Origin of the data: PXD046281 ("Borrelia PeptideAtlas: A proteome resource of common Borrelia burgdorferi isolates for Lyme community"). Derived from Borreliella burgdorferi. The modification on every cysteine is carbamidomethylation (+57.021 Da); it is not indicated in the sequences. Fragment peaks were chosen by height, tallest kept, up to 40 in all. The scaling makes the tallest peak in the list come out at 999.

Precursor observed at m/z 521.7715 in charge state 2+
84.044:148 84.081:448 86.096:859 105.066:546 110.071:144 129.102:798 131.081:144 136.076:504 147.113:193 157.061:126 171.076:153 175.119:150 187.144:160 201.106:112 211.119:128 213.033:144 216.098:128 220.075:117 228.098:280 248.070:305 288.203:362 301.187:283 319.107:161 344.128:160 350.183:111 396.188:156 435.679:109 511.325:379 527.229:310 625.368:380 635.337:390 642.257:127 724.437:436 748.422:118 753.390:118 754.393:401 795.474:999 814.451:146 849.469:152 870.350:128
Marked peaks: y1 +K 147.11, y3 +GP 301.19, y5 +PI 511.33, y6 +N 625.37, y7 +V 724.44, y8 +A 795.47, b2 +SC 248.07, b3 +A 319.11, y1-H2O 129.10, a2 220.08, immonium K-NH3 84.08, immonium L/I 86.10
Interpretation: SCAVNPIGPK
Reliability: secure
Modifications: only the fixed ones
Calculated mass: 1041.5277 Da
Explained intensity: 49%
Bond coverage: 6 of 9
Residues the ladder does not order: S1-C2, P6-I7, G8-P9